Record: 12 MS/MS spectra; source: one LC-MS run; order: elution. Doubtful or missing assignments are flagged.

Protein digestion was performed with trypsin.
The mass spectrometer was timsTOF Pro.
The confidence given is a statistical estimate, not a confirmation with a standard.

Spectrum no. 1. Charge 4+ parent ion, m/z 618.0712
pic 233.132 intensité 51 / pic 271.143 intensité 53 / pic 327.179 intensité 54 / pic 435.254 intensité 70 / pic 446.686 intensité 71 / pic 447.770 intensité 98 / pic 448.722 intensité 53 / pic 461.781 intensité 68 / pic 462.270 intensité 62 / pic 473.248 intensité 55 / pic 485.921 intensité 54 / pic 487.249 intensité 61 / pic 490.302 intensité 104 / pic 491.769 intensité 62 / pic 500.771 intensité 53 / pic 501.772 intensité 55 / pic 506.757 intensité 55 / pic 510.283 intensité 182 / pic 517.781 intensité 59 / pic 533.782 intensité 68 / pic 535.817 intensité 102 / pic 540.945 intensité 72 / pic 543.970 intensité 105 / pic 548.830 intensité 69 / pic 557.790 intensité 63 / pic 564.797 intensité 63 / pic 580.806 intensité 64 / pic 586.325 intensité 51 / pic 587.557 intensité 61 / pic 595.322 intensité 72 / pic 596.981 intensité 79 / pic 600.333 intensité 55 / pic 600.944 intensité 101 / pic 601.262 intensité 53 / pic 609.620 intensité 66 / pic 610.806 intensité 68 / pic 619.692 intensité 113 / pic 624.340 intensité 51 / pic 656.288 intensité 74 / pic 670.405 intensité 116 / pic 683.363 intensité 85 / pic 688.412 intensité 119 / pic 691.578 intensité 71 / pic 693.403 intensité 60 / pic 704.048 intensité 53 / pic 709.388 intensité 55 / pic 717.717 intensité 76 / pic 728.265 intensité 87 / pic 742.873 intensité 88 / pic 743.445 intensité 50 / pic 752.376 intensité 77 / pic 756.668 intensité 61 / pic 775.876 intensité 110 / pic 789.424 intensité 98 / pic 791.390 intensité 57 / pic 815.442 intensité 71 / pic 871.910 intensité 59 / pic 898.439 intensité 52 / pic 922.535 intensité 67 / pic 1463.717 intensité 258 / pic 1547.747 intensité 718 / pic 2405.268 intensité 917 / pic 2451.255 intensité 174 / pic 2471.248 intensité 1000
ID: RVVVFSPHPDDDVISM[+15.9949]GGTLRR, probability 0.60; other, probability 0.40
Matched peaks: {"y14": 1547.747, "b6": 688.412, "b8": 922.535, "b9^2+": 510.283, "b13": 1463.717, "b6-18": 670.405, "b9-17^2+": 501.772}

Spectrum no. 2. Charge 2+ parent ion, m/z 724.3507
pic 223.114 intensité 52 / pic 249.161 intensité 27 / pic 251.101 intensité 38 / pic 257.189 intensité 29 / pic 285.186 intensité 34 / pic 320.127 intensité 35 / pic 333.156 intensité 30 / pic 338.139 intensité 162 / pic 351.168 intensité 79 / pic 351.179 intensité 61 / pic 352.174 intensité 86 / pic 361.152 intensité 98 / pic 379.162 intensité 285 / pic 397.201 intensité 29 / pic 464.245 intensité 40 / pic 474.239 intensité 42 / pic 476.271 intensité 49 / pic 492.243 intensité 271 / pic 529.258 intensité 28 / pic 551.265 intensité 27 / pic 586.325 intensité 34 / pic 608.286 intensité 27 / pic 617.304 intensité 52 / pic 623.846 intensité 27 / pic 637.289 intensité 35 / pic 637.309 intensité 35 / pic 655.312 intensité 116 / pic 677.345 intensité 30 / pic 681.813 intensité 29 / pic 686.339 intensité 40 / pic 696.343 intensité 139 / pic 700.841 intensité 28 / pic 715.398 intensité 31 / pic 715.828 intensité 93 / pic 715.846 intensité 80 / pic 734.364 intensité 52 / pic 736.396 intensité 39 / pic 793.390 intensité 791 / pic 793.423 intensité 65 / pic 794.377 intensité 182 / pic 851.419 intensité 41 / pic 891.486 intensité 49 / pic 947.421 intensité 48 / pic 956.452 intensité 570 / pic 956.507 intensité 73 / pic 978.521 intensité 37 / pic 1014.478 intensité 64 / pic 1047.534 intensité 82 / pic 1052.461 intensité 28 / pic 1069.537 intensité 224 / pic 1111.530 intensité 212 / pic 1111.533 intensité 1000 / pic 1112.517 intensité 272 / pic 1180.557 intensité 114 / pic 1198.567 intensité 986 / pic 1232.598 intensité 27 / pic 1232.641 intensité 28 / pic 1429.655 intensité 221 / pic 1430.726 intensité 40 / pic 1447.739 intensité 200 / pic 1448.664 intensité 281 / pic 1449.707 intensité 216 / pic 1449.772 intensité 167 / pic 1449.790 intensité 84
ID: NTYIYPPAFSM[+15.9949]K, probability 0.90
Precursor mass error: +1.0 ppm
Matched peaks: {"y6": 696.343, "y7": 793.390, "y7^2+": 397.201, "y8": 956.452, "y9": 1069.537, "y10": 1232.598, "b3": 379.162, "b4": 492.243, "b5": 655.312, "y10-17^2+": 608.286, "b3-18": 361.152, "b4-18": 474.239, "b5-18": 637.289, "b6-18": 734.364, "a3": 351.168, "p-17^2+": 715.828}

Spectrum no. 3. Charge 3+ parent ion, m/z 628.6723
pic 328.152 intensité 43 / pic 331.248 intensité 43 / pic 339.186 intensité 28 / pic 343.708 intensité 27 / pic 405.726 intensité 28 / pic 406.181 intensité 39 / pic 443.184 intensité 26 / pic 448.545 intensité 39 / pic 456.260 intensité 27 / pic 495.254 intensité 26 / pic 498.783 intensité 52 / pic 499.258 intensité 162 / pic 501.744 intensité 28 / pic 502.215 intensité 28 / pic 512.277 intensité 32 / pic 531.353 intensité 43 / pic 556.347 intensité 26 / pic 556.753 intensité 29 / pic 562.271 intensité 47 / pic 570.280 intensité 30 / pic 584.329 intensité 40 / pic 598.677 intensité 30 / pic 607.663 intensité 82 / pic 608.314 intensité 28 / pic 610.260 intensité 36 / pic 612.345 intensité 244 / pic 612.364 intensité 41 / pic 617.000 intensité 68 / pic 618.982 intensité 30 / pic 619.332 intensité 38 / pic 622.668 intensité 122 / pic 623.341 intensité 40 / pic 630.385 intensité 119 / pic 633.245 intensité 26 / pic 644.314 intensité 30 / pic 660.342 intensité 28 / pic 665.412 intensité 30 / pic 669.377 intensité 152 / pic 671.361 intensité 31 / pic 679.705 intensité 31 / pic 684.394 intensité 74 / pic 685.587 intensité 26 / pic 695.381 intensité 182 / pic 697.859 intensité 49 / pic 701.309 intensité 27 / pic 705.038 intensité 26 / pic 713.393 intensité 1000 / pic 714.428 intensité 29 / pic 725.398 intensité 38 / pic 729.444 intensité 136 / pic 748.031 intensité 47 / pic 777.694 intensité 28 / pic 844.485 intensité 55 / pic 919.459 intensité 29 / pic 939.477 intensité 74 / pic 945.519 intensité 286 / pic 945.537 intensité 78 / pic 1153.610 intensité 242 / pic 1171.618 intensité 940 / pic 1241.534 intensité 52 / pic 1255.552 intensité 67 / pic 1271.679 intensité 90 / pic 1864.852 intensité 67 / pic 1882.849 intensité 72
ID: NRIDLTPETDVDAILAK, probability 0.99
Precursor mass error: -2.6 ppm
Matched peaks: {"y6": 630.385, "y7": 729.444, "y8": 844.485, "y9": 945.519, "y11": 1171.618, "b4": 499.258, "b5": 612.345, "b6": 713.393, "b7^2+": 405.726, "b8": 939.477, "y6-18": 612.364, "y11-18": 1153.610, "b6-18": 695.381, "p-18^3+": 622.668, "int TPE": 328.152}

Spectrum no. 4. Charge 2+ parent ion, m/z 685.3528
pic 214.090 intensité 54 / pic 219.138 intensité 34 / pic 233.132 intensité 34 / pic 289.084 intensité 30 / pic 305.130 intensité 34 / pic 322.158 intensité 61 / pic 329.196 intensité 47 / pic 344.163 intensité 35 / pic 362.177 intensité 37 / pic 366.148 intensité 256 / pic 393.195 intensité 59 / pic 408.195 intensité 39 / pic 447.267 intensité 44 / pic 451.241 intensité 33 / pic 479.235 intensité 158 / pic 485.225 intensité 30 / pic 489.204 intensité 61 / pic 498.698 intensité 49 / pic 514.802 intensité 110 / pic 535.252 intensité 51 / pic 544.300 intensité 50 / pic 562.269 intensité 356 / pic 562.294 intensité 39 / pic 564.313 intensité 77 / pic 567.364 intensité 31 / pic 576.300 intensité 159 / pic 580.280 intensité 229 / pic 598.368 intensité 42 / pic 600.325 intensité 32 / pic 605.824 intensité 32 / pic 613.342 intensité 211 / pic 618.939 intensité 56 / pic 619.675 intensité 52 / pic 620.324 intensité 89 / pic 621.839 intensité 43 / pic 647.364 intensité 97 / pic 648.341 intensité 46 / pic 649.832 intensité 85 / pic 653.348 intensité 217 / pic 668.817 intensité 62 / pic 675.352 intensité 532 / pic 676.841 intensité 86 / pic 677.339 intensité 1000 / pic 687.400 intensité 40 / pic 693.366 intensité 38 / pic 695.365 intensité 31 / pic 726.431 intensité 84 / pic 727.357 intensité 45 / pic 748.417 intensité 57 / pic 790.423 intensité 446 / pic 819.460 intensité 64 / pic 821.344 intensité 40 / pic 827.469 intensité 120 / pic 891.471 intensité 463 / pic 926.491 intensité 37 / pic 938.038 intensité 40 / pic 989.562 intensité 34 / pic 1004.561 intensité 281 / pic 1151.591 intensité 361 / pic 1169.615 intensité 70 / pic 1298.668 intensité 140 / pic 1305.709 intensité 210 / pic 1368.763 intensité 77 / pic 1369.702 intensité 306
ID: AFM[+15.9949]LTIGNLAM[+15.9949]R, probability 0.99
Precursor mass error: +1.2 ppm
Matched peaks: {"y2": 322.158, "y3": 393.195, "y5": 620.324, "y6": 677.339, "y7": 790.423, "y8": 891.471, "y9": 1004.561, "y10": 1151.591, "y10^2+": 576.300, "y11": 1298.668, "y11^2+": 649.832, "b3": 366.148, "b4": 479.235, "b5": 580.280, "b6": 693.366, "y2-17": 305.130, "y3-64": 329.196, "y6-64": 613.342, "y7-64": 726.431, "y8-64": 827.469, "y10-64^2+": 544.300, "b5-18": 562.269, "b6-18": 675.352, "a4": 451.241, "p-17^2+": 676.841, "p": 1369.702, "int M[+15.9949]LT-18": 344.163, "int M[+15.9949]LT": 362.177, "int FM[+15.9949]L": 408.195}

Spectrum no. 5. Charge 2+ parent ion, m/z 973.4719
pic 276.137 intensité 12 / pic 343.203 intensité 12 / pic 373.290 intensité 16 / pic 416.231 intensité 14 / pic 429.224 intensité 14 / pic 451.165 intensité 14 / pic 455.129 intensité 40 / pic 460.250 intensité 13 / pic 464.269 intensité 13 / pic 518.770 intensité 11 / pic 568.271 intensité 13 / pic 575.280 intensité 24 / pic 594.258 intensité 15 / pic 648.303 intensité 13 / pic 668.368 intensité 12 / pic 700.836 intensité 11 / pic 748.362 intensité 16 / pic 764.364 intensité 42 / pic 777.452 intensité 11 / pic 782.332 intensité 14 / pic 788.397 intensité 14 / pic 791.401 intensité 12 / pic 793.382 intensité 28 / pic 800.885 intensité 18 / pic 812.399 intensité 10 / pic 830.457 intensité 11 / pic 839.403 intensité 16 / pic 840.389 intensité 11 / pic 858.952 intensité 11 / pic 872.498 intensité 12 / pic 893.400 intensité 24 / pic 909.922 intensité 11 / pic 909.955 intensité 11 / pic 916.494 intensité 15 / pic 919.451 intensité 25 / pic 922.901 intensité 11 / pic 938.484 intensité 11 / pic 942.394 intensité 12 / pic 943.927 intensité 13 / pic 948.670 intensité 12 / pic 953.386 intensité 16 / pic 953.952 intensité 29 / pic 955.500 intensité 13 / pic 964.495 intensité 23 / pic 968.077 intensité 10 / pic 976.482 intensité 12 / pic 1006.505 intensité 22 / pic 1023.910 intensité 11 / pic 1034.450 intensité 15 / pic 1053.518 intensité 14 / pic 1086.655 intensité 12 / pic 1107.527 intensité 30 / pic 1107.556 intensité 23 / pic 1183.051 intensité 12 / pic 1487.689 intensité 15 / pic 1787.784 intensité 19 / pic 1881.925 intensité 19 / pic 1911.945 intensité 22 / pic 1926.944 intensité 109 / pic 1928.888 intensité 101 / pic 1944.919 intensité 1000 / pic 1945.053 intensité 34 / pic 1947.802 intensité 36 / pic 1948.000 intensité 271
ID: FAGALDTYTIEGLM[+15.9949]QDGK, probability 0.90
Precursor mass error: +7.9 ppm
Matched peaks: {"y5": 594.258, "y7": 764.364, "y8": 893.400, "y9": 1006.505, "y10": 1107.527, "b3": 276.137, "b5": 460.250, "b6": 575.280, "b8": 839.403, "b10": 1053.518}

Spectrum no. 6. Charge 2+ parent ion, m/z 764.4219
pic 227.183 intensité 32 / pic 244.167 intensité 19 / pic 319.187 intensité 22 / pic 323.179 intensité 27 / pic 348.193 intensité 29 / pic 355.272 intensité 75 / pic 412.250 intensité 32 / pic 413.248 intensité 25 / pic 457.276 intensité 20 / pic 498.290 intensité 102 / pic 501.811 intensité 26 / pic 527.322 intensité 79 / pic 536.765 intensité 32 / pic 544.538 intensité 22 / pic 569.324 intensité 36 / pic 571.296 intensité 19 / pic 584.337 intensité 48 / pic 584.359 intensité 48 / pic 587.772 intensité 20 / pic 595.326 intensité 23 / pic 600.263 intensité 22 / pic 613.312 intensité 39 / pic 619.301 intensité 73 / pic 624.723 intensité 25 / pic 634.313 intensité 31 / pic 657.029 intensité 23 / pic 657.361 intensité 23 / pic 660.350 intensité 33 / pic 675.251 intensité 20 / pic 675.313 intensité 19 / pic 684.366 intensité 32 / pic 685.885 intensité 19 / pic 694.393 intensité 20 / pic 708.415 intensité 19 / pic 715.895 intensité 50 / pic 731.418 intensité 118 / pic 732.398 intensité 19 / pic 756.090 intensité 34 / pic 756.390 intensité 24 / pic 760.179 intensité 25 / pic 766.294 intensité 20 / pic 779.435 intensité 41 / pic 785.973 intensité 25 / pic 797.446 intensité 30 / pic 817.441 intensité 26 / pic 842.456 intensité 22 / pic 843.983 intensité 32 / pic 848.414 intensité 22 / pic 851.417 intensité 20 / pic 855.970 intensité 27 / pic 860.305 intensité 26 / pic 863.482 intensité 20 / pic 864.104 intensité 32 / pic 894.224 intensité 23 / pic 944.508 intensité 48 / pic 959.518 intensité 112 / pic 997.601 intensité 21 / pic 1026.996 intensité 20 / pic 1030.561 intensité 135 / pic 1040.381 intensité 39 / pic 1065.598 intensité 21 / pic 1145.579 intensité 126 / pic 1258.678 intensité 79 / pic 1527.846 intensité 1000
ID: VGLLDADIFGPSVPK, probability 0.99
Precursor mass error: -3.4 ppm
Matched peaks: {"y2": 244.167, "y5": 527.322, "y6": 584.337, "y7": 731.418, "y9": 959.518, "y10": 1030.561, "y11": 1145.579, "y12": 1258.678, "b5": 498.290, "b6": 569.324, "b7": 684.366, "b8": 797.446, "b9": 944.508, "y4-18": 412.250, "b8-18": 779.435, "p": 1527.846}

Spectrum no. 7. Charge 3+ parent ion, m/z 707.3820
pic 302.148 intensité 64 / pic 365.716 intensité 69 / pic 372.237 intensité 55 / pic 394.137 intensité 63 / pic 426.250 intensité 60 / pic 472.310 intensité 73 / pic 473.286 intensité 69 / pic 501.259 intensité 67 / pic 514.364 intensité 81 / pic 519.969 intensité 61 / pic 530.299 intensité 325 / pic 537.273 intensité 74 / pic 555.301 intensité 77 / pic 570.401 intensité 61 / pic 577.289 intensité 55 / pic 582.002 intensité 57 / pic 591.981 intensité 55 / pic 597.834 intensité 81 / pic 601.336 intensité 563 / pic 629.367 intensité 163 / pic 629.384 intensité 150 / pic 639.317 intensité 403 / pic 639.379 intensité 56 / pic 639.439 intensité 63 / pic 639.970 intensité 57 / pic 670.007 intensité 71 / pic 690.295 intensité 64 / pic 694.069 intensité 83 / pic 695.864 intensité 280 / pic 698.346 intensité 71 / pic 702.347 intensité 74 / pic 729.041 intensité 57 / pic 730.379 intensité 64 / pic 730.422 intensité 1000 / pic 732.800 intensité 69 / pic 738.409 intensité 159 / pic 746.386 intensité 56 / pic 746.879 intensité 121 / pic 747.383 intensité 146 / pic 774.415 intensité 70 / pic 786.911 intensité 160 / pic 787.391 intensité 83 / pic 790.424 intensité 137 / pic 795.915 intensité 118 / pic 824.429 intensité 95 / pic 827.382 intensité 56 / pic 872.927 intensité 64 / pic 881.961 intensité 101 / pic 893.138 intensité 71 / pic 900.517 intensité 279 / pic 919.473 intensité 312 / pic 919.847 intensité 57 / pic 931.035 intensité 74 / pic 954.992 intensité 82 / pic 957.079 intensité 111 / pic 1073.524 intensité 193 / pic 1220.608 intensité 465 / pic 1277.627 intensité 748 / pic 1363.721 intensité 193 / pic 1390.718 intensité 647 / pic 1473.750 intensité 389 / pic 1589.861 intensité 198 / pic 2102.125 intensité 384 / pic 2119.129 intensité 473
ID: FEFRPLEPGFGITVGNALR, probability 0.99
Precursor mass error: +1.3 ppm
Matched peaks: {"y4": 473.286, "y5": 530.299, "y6": 629.367, "y7": 730.422, "y7^2+": 365.716, "y9": 900.517, "y12^2+": 601.336, "b6": 790.424, "b7": 919.473, "b9": 1073.524, "b9^2+": 537.273, "b10": 1220.608, "b11": 1277.627, "b11^2+": 639.317, "b12": 1390.718, "b12^2+": 695.864, "b13^2+": 746.386, "b14^2+": 795.915, "b15^2+": 824.429, "b13-18": 1473.750, "b14-18^2+": 786.911, "b14-17^2+": 787.391, "b16-17^2+": 872.927, "int PGF": 302.148}

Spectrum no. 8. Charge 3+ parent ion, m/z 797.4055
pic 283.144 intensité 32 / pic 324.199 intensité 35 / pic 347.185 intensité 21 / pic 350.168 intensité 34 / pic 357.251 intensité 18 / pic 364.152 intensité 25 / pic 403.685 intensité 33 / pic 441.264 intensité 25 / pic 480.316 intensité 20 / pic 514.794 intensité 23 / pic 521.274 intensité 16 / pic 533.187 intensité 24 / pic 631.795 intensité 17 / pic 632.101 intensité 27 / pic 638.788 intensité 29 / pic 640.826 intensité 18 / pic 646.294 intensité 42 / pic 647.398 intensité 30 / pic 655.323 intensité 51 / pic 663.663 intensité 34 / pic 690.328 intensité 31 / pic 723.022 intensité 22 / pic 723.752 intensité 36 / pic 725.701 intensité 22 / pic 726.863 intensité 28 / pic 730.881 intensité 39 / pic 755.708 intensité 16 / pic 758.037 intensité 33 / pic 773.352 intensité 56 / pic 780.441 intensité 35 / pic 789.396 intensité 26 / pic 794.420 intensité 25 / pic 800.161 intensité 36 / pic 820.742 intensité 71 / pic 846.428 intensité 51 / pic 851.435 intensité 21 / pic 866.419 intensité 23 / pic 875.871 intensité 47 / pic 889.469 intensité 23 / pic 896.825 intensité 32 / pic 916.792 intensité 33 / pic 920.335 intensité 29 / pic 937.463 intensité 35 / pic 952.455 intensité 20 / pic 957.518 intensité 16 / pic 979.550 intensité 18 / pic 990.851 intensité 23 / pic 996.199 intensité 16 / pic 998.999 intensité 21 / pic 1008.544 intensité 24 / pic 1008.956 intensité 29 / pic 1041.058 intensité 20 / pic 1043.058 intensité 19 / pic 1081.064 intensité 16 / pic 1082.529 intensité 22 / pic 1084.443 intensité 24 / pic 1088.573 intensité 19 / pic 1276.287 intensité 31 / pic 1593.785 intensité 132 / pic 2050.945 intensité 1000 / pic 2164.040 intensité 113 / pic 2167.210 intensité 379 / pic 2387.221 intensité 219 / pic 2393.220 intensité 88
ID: LLIPDM[+15.9949]ALTAAEYFAVEHNQK, probability 0.60; other, probability 0.40
Matched peaks: {"y5": 655.323, "y15^2+": 846.428, "y18": 2050.945, "y19": 2164.040, "y19^2+": 1082.529, "int AEY": 364.152}

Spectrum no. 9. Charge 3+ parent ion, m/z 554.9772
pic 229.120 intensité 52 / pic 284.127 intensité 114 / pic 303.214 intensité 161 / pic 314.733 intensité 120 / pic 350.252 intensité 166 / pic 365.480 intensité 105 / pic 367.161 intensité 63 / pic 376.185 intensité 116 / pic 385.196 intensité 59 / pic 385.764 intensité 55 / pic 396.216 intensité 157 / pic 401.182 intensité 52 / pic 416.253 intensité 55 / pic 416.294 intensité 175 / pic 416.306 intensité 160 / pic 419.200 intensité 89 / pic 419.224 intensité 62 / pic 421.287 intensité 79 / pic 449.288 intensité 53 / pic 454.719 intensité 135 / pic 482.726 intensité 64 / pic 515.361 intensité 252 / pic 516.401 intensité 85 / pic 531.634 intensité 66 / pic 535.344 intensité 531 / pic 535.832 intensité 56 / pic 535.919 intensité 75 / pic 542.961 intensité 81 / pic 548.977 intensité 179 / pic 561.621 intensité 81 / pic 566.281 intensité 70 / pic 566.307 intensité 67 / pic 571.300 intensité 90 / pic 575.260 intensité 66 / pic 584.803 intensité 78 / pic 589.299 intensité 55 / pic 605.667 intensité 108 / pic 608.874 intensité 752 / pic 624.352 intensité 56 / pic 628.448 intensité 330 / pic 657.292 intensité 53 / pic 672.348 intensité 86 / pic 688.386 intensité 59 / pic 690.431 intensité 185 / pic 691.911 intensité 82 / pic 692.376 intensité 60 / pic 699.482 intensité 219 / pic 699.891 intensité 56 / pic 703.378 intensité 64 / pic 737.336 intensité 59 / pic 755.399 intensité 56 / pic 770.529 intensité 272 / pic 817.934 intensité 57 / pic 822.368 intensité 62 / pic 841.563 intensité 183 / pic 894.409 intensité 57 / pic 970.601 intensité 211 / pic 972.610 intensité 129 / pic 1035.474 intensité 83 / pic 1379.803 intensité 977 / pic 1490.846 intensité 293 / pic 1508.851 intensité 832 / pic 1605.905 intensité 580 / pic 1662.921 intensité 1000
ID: GPEYFVEAAALVLKR, probability 0.99
Precursor mass error: -2.6 ppm
Matched peaks: {"y2": 303.214, "y3": 416.294, "y4": 515.361, "y5": 628.448, "y5^2+": 314.733, "y6": 699.482, "y6^2+": 350.252, "y7": 770.529, "y7^2+": 385.764, "y8": 841.563, "y8^2+": 421.287, "y9": 970.601, "y10^2+": 535.344, "y11^2+": 608.874, "y12": 1379.803, "y13": 1508.851, "y14": 1605.905, "b3": 284.127, "b7": 822.368, "b10": 1035.474, "y13-18": 1490.846, "p-18^3+": 548.977, "p": 1662.921, "int VE": 229.120, "int FVE": 376.185}

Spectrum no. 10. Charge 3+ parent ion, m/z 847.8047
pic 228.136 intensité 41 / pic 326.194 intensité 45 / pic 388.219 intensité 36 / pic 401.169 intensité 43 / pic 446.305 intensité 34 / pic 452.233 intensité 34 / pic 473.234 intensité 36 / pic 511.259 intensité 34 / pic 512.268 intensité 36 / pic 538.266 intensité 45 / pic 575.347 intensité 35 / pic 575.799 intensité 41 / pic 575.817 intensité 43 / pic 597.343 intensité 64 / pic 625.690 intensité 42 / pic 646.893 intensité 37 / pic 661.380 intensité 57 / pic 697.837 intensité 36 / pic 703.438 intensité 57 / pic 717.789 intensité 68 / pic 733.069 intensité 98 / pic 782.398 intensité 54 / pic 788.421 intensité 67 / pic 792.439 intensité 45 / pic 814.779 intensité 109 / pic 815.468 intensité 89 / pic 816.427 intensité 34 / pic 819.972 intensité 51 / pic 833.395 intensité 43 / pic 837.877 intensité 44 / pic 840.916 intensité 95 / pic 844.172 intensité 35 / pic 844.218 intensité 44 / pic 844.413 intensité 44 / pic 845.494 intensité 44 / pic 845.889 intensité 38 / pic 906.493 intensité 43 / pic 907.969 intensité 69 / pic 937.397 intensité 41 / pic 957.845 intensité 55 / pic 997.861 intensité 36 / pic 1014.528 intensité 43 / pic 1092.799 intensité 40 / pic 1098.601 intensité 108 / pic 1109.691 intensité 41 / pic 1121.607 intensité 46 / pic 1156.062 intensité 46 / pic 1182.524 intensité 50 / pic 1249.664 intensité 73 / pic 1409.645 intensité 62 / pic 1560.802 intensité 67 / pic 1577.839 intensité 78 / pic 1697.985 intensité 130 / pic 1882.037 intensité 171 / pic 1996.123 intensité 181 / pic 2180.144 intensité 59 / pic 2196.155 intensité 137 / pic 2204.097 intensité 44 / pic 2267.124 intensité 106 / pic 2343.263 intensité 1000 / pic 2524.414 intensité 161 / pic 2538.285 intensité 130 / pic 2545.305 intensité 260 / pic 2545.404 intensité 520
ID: VVFSNLQDKFAVTELFKEISVK, probability 0.90
Precursor mass error: +1.3 ppm
Matched peaks: {"y4": 446.305, "y5": 575.347, "y6": 703.438, "y10^2+": 597.343, "y14^2+": 819.972, "y16": 1882.037, "y19": 2196.155, "y19^2+": 1098.601, "y20": 2343.263, "y21^3+": 814.779, "b7": 788.421, "b11": 1249.664, "b9-17": 1014.528, "b14-18": 1560.802}

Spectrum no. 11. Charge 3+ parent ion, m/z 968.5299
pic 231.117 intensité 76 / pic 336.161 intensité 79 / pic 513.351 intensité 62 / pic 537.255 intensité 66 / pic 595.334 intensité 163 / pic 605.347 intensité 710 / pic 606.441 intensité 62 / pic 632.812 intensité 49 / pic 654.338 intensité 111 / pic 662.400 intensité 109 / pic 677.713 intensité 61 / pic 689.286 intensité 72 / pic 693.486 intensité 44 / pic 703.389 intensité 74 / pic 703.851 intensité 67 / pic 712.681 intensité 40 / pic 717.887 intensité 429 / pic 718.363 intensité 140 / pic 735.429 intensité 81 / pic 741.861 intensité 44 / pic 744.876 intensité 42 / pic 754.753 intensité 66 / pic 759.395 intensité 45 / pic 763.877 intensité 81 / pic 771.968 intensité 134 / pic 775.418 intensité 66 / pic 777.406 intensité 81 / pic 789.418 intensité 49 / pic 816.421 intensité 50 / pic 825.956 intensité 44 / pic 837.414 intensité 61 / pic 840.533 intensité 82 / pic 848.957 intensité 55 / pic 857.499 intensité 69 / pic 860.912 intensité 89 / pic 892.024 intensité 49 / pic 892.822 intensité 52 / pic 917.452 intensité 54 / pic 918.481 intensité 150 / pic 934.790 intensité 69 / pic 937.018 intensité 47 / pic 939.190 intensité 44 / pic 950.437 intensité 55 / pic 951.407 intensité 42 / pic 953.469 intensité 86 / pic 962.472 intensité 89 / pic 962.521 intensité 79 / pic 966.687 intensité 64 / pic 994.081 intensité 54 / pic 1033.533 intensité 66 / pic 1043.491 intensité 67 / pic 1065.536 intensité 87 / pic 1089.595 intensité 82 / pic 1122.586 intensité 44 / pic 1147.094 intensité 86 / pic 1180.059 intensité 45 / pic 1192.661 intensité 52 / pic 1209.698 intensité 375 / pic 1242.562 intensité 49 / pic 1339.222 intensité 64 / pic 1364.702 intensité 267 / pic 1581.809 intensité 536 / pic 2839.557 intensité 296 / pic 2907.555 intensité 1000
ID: TKGGM[+15.9949]IVDVFGIEAFLPGSQIDVKPIR, probability 0.90
Precursor mass error: +1.8 ppm
Matched peaks: {"y4": 513.351, "y7": 840.533, "y11": 1209.698, "y11^2+": 605.347, "y13^2+": 735.429, "y16^2+": 892.024, "b7": 703.389, "b15": 1581.809, "y11-17": 1192.661, "p-18^3+": 962.521}

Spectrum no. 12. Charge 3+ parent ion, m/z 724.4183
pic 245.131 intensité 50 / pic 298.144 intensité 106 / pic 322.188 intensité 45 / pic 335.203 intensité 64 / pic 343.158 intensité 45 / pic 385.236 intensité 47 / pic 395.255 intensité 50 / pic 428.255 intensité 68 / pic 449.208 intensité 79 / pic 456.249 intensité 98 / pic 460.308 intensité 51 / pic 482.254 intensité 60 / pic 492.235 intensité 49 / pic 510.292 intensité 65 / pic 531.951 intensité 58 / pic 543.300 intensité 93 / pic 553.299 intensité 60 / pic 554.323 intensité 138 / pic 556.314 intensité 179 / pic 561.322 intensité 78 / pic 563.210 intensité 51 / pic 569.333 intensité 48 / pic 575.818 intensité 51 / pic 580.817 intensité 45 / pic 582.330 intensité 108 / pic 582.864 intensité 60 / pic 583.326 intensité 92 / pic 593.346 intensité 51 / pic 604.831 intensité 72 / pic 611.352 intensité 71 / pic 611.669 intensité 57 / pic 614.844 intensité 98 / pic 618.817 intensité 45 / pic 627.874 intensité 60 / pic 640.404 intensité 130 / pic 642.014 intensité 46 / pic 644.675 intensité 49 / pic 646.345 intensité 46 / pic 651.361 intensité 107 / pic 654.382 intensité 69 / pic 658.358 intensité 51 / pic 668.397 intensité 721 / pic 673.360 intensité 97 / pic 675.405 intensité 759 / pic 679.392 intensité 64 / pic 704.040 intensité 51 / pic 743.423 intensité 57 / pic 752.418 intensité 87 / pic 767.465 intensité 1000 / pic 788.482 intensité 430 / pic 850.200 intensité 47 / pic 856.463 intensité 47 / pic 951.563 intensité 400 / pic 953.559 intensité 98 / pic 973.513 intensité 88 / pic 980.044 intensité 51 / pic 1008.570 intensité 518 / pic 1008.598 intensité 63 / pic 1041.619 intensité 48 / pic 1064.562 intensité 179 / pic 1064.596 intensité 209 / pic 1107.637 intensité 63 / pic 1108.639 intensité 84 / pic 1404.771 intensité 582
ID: VIVNEIVPAEVGYLNTIISK, probability 0.90
Precursor mass error: +3.7 ppm
Matched peaks: {"y4": 460.308, "y6": 675.405, "y7": 788.482, "y9": 1008.570, "y10": 1107.637, "y10^2+": 554.323, "y13": 1404.771, "y14^2+": 752.418, "y18^2+": 980.044, "b6": 668.397, "b7": 767.465, "b10": 1064.596, "y14-18^2+": 743.423, "a6": 640.404, "int VNE": 343.158, "y10 iso1": 1108.639}